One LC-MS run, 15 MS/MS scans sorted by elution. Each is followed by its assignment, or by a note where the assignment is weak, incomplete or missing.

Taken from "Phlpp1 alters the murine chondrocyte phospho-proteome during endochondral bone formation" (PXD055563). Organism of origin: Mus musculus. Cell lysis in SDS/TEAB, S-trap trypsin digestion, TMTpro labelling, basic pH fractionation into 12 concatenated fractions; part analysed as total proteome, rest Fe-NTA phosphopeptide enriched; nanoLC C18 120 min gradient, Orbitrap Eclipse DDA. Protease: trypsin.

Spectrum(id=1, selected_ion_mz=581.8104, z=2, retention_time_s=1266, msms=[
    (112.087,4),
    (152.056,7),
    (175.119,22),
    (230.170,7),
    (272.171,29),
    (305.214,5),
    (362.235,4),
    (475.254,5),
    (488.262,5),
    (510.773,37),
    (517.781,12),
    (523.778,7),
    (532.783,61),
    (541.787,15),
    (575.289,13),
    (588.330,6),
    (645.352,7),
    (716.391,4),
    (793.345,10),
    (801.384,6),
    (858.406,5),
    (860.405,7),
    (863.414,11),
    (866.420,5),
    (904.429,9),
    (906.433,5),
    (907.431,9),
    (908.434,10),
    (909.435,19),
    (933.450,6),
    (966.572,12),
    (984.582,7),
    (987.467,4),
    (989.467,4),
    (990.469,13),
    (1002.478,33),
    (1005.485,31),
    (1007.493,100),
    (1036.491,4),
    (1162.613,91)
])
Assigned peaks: y1 +R at 175.119, y6 at 575.289, y8 +PE at 801.384, b1 +(tmtpro)-G at 362.235, b3 +PE at 588.330, b4 +G at 645.352, b5 +A at 716.391, prec at 1162.613, R-NH3 immonium at 112.087, cleaved tag at 305.214
Peptide: (tmtpro)-GPEGAQGSR
Certainty: 90%
Lower-ranked matches: none in contention

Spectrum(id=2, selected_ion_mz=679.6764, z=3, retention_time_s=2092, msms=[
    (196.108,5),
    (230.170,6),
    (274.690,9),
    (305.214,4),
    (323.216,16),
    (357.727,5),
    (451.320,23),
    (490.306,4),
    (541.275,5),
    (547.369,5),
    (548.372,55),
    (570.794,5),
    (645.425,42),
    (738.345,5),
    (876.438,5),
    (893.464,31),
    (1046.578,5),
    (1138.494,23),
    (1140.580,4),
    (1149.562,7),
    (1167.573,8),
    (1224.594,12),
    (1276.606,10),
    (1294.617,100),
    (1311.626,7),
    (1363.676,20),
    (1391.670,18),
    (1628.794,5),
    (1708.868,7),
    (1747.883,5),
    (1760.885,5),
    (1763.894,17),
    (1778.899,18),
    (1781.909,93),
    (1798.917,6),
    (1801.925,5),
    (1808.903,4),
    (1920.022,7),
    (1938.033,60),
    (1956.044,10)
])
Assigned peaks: y1 +K(tmtpro) at 451.320, y2 +P at 548.372, y2++ at 274.690, y3 +P at 645.425, y3++ at 323.216, b5 at 893.464, b7++ +TS at 541.275, y4-H3PO4++ at 357.727, y8-H3PO4 at 1046.578, b5-NH3 at 876.438, b10-H3PO4 at 1294.617, b11-H3PO4 at 1391.670, cleaved tag at 305.214
Peptide: (tmtpro)-RTSEDTSSGS(ph)PPK(tmtpro)
Certainty: 95%
Lower-ranked matches: none in contention

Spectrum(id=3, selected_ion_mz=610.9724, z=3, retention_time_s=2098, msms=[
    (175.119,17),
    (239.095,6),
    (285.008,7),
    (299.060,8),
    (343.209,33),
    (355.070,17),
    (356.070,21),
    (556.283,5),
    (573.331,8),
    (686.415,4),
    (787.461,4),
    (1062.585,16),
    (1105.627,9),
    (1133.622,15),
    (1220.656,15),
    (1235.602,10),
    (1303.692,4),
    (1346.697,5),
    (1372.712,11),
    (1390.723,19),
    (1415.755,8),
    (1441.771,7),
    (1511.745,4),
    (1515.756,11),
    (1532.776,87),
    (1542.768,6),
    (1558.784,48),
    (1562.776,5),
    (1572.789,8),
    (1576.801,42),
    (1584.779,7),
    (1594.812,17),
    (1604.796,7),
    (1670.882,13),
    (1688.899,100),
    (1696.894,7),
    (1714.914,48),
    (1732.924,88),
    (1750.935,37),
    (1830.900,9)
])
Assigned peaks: y1 +R at 175.119, y3 +PA at 343.209, b7 at 1062.585, b8 +A at 1133.622, b9 +S at 1220.656, b2-NH3 at 573.331, b3-NH3 at 686.415, b4-NH3 at 787.461, b10-H2O at 1303.692, b11-H3PO4 at 1390.723, a8 at 1105.627, prec at 1830.900
Peptide: (tmtpro)-RELTGSNASTS(ph)PAR
Certainty: 80%
Lower-ranked matches: (tmtpro)-RELTGSNAST(ph)SPAR 5%
The peaks do not settle the modification site.

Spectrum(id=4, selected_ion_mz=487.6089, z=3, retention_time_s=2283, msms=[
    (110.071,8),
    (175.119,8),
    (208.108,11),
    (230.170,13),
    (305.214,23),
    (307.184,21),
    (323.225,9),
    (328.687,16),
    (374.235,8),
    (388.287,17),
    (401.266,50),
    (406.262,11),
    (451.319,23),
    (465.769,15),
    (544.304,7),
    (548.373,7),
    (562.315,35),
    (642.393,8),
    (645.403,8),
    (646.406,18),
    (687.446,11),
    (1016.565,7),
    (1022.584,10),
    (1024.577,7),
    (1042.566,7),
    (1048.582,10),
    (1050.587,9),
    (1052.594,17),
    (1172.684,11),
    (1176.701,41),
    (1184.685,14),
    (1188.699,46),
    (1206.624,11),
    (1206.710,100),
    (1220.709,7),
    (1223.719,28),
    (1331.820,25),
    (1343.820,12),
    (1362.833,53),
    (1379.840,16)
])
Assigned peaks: y1 +K(tmtpro) at 451.319, y4++ +PPR at 401.266, b1 +(tmtpro)-T at 406.262, y3-NH3 at 687.446, b3-H3PO4 at 562.315, cleaved tag at 305.214
Peptide: (tmtpro)-TSS(ph)PPRK(tmtpro)
Certainty: 65%
Lower-ranked matches: (tmtpro)-TS(ph)SPPRK(tmtpro) 30%
The peaks do not settle the modification site.

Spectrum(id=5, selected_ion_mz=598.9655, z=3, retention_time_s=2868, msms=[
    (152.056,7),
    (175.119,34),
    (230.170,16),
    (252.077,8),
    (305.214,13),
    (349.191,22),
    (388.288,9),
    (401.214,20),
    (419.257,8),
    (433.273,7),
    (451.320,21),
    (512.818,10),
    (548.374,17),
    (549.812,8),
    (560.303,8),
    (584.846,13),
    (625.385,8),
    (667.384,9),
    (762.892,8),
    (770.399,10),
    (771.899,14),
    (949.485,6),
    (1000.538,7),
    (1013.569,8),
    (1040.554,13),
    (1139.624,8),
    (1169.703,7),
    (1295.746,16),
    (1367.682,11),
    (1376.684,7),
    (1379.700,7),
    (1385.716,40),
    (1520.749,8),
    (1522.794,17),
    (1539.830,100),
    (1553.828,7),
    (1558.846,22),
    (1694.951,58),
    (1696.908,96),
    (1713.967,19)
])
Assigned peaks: y1 +R at 175.119, y6++ at 349.191, b2 +(tmtpro)-GG at 419.257, b9-H3PO4 at 1000.538, b14-H3PO4 at 1522.794, cleaved tag at 305.214
Peptide: (tmtpro)-GGPGSASLS(ph)PPRGDR
Certainty: 35%
Lower-ranked matches: (tmtpro)-GGPGS(ph)ASLSPPRGDR 15%; (tmtpro)-GGPGSAS(ph)LSPPRGDR 5%
The peaks do not settle the modification site.

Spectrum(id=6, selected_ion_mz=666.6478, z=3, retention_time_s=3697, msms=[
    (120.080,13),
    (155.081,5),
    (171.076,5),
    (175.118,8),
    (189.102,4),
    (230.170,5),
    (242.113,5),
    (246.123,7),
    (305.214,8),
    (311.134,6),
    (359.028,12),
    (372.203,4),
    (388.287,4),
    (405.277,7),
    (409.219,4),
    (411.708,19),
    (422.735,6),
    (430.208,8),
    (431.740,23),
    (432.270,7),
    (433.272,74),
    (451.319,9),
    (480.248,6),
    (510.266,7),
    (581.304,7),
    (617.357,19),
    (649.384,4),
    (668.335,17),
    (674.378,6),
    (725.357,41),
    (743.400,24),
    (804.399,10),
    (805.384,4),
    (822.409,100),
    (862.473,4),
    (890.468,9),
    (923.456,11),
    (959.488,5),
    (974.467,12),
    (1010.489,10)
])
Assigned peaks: y1 +R at 175.118, y3 +YA at 409.219, y4 +T at 510.266, y5 +A at 581.304, y6 +S at 668.335, y7 +G at 725.357, y8 +P at 822.409, y8++ at 411.708, y9 +T at 923.456, y10 +S at 1010.489, b1 +(tmtpro)-Q at 433.272, b3 +PS at 617.357, b4 +G at 674.378, y8-H2O at 804.399, y8-NH3 at 805.384, b5-H3PO4 at 743.400, b6-H3PO4 at 890.468, a1 at 405.277, internal PG at 155.081, internal PSG at 242.113, F immonium at 120.080, cleaved tag at 305.214
Peptide: (tmtpro)-QPSGS(ph)FSTPGSATYAR
Certainty: 95%
Lower-ranked matches: none in contention

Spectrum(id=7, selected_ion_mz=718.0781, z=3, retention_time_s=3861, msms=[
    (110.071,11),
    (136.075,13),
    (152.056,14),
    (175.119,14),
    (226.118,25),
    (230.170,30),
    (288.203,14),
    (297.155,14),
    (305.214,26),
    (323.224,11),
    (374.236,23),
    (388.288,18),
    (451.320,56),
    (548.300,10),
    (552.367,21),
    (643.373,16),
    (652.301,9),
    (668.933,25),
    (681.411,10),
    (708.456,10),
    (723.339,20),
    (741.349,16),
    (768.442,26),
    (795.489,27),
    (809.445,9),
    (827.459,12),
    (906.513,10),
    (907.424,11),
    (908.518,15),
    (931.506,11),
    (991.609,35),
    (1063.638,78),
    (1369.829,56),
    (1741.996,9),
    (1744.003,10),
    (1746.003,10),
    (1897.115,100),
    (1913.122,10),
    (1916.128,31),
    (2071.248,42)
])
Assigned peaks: y1 +K(tmtpro) at 451.320, y4 +GSL at 708.456, y5 +S at 795.489, y7 +PV at 991.609, b3 +(tmtpro)-GGE at 548.300, b5-H3PO4 at 1063.638, cleaved tag at 305.214
Peptide: (tmtpro)-GGEK(tmtpro)T(ph)PVSGSLK(tmtpro)
Certainty: 90%
Lower-ranked matches: none in contention

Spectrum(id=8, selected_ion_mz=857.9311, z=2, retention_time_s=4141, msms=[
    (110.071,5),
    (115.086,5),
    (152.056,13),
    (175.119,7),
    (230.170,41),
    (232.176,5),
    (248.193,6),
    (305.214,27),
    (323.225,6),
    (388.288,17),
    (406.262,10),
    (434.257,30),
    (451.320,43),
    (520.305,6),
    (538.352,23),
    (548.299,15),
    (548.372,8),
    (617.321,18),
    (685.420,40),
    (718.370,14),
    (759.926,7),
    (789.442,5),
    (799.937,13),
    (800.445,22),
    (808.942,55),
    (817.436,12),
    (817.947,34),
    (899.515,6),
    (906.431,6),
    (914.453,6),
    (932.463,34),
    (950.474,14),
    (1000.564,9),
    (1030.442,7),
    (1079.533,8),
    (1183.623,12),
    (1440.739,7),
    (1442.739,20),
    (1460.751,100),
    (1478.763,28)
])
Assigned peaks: y1 +K(tmtpro) at 451.320, y2 +S at 538.352, y3 +F at 685.420, y4 +D at 800.445, y5 +V at 899.515, y6 +T at 1000.564, b1 +(tmtpro)-E at 434.257, b2 +N at 548.299, b6 at 1030.442, y8-H3PO4 at 1183.623, b3-H3PO4 at 617.321, b4-H3PO4 at 718.370, b5-H3PO4 at 817.436, b6-H3PO4 at 932.463, b7-H3PO4 at 1079.533, a1 at 406.262, a2 at 520.305, prec-H3PO4++ at 808.942, cleaved tag at 305.214
Peptide: (tmtpro)-ENS(ph)TVDFSK(tmtpro)
Certainty: 95%
Lower-ranked matches: none in contention

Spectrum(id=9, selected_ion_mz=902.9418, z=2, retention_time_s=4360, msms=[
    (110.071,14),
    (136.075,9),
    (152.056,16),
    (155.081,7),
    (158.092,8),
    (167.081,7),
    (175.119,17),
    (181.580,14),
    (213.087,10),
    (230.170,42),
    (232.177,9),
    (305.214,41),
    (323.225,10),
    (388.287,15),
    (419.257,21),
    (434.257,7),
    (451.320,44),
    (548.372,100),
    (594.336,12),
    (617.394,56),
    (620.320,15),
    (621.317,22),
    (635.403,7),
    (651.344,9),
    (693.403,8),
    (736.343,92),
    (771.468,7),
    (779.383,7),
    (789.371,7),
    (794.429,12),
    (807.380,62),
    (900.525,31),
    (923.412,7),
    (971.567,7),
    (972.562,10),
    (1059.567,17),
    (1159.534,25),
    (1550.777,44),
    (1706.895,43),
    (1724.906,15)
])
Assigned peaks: y1 +K(tmtpro) at 451.320, y2 +P at 548.372, b1 +(tmtpro)-N at 419.257, b3 +SD at 621.317, b4 +D at 736.343, b5 +A at 807.380, y3-H3PO4 at 617.394, y5-H3PO4 at 900.525, y6-H3PO4 at 971.567, b5-H2O at 789.371, b8-H3PO4 at 1159.534, a5 at 779.383, cleaved tag at 305.214
Peptide: (tmtpro)-NSDDAPWS(ph)PK(tmtpro)
Certainty: 99%
Lower-ranked matches: none in contention

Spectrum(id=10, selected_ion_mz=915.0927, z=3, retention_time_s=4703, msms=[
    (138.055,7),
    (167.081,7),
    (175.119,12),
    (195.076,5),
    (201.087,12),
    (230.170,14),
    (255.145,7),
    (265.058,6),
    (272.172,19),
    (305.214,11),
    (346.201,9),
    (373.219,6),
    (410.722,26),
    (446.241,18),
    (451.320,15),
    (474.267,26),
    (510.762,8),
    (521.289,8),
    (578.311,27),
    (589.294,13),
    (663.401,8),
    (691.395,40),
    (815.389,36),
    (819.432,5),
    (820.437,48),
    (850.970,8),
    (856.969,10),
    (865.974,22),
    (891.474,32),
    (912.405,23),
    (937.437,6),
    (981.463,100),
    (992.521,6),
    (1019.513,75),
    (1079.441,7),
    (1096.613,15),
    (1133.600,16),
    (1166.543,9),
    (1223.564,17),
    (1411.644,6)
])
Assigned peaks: y1 +R at 175.119, y2 +P at 272.172, y3 +T at 373.219, y4 +T at 474.267, y5 +D at 589.294, y7 +PE at 815.389, y9 +PS(ph) at 1079.441, b2 +(tmtpro)-SE at 521.289, b3 +G at 578.311, b4 +I at 691.395, b5 +E at 820.437, b6 +A at 891.474, b8 +EL at 1133.600, y2-NH3 at 255.145, y9-H3PO4 at 981.463, y11-H3PO4 at 1166.543, y12-H3PO4 at 1223.564, y14-H3PO4 at 1411.644, a4 at 663.401, internal EA at 201.087, internal PS(ph) at 265.058, cleaved tag at 305.214
Peptide: (tmtpro)-SEGIEAELTSTGGQPS(ph)PEDTTPR
Certainty: 99%
Lower-ranked matches: none in contention

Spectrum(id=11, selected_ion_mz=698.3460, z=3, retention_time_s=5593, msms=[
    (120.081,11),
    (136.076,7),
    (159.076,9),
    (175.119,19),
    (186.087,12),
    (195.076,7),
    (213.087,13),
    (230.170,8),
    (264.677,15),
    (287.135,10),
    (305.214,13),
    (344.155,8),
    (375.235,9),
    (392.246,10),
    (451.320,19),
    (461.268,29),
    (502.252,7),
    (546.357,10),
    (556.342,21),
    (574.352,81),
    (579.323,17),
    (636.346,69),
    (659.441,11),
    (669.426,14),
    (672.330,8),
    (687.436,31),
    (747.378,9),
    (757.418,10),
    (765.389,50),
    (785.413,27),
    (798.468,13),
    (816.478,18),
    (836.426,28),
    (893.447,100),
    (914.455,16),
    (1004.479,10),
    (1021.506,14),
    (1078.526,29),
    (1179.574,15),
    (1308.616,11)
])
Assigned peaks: y1 +R at 175.119, y3 +SL at 375.235, y5 +GF at 579.323, y6 +G at 636.346, y7 +E at 765.389, y8 +A at 836.426, y9 +G at 893.447, y10 +Q at 1021.506, y11 +G at 1078.526, y12 +T at 1179.574, y13 +E at 1308.616, b1 +(tmtpro)-S at 392.246, b3 +S(ph)L at 672.330, b4 +I at 785.413, b5 +E at 914.455, y7-H2O at 747.378, y10-NH3 at 1004.479, y10-H2O++ at 502.252, b2-H3PO4 at 461.268, b3-H3PO4 at 574.352, b4-H3PO4 at 687.436, b5-H3PO4 at 816.478, a4 at 757.418, internal TG at 159.076, internal GQ at 186.087, internal TGQ at 287.135, internal TGQG at 344.155, F immonium at 120.081, cleaved tag at 305.214
Peptide: (tmtpro)-SS(ph)LIETGQGAEGGFSLR
Certainty: 98%
Lower-ranked matches: none in contention

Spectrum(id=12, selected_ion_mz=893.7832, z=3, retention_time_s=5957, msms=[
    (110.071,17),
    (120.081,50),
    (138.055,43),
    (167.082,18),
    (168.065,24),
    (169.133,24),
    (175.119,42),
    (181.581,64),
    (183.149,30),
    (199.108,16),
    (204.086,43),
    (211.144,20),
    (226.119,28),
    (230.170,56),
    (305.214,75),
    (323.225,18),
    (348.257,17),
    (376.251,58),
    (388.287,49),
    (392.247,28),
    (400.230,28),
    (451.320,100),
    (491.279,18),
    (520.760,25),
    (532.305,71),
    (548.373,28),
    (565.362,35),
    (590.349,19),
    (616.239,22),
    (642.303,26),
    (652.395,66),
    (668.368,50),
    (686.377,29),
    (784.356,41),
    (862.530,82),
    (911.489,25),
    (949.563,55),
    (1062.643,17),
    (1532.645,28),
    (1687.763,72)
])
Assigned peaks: y1 +K(tmtpro) at 451.320, y2 +N at 565.362, y3 +S at 652.395, y5 +PL at 862.530, y6 +S at 949.563, y7 +L at 1062.643, b1 +(tmtpro)-A at 376.251, b5 at 784.356, b3-H3PO4 at 532.305, b5-H3PO4 at 686.377, b7-H3PO4 at 911.489, a1 at 348.257, internal PL-CO at 183.149, internal PL at 211.144, internal PQ at 226.119, internal PQM(ox)QD at 616.239, F immonium at 120.081, cleaved tag at 305.214
Peptide: (tmtpro)-ASS(ph)PGPQM(ox)QDAFLSPLSNK(tmtpro)
Certainty: 90%
Lower-ranked matches: (tmtpro)-AS(ph)SPGPQM(ox)QDAFLSPLSNK(tmtpro) 10%
The peaks do not settle the modification site.

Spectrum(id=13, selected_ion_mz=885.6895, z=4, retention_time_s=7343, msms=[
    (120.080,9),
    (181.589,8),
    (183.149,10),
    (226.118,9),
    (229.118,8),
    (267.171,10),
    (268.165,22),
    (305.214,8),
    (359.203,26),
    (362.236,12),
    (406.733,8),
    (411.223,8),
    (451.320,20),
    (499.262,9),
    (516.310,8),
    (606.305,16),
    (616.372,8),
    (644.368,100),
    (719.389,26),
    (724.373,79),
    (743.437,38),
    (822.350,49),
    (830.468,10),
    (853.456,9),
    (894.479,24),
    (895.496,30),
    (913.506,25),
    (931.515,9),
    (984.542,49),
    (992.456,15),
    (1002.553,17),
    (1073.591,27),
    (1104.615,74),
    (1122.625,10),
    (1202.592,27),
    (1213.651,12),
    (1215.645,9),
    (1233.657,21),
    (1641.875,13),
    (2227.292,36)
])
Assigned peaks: y3 +PSR at 359.203, y7 at 822.350, y9 +GL at 992.456, y11 +PL at 1202.592, b1 +(tmtpro)-G at 362.236, b3 +PG at 516.310, b4 +Q at 644.368, b5 +V at 743.437, b6 +S at 830.468, b7 +T at 931.515, b8 +A at 1002.553, b9 +A at 1073.591, y5-H3PO4 at 499.262, y7-H3PO4 at 724.373, y9-H3PO4 at 894.479, y11-H3PO4 at 1104.615, y12-H3PO4 at 1233.657, b7-H2O at 913.506, b8-H2O at 984.542, b11-H3PO4 at 1213.651, b15-H3PO4 at 1641.875, a4 at 616.372, internal PQ at 226.118, internal LD at 229.118, internal PLG at 268.165, cleaved tag at 305.214
Peptide: (tmtpro)-GPGQVSTAAS(ph)ALSLDLQEVEPLGLPQAS(ph)PSR
Certainty: 65%
Lower-ranked matches: (tmtpro)-GPGQVSTAASALS(ph)LDLQEVEPLGLPQAS(ph)PSR 30%
The peaks do not settle the modification site.

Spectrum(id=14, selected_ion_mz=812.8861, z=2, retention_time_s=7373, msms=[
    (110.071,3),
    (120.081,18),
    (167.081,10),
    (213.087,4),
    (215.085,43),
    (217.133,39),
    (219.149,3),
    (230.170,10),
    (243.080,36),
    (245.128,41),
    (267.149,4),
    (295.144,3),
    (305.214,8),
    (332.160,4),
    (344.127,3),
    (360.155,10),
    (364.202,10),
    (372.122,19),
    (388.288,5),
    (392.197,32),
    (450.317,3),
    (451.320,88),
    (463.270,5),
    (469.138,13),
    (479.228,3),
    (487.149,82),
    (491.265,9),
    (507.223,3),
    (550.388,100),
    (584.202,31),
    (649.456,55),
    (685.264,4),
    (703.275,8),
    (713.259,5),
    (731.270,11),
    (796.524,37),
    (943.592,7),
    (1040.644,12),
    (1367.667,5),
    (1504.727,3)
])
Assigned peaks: y1 +K(tmtpro) at 451.320, y2 +V at 550.388, y3 +V at 649.456, y4 +F at 796.524, y5 +F at 943.592, y6 +P at 1040.644, b2-H3PO4 at 243.080, b3-H3PO4 at 372.122, b4-H3PO4 at 487.149, b5-H3PO4 at 584.202, b6-H3PO4 at 731.270, internal DP at 213.087, internal PF-CO at 217.133, internal PF at 245.128, internal FF-CO at 267.149, internal FF at 295.144, internal DPF at 360.155, internal PFF at 392.197, internal PFFV at 491.265, internal DPFF at 507.223, F immonium at 120.081, cleaved tag at 305.214
Peptide: (ac)-S(ph)MEDPFFVVK(tmtpro)
Certainty: 99%
Lower-ranked matches: none in contention

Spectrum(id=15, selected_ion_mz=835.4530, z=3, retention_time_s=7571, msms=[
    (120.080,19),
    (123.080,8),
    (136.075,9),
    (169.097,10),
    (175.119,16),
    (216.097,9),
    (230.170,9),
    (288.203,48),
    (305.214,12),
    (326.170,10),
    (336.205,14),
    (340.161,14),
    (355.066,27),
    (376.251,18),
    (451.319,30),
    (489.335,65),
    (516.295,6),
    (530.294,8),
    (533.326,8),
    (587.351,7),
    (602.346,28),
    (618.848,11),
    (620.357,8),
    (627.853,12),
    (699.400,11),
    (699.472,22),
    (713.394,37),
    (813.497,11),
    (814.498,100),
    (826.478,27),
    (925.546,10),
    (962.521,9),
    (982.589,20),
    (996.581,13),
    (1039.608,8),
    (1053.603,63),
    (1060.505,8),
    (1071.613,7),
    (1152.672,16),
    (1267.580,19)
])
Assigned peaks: y1 +R at 175.119, y2 +L at 288.203, y5 +ALD at 587.351, b1 +(tmtpro)-A at 376.251, b2 +L at 489.335, b4 +PL at 699.472, b5 +D at 814.498, b7 +PA at 982.589, b8 +G at 1039.608, y7-H3PO4 at 713.394, y8-H3PO4 at 826.478, y9-H3PO4 at 925.546, y10-H3PO4 at 996.581, y11-H3PO4 at 1053.603, y12-H3PO4 at 1152.672, internal PA at 169.097, internal NT at 216.097, internal PLD at 326.170, internal PAGN at 340.161, cleaved tag at 305.214
Peptide: (tmtpro)-ALPLDPAGNTVGAVIGS(ph)ALDLR
Certainty: 99%
Lower-ranked matches: none in contention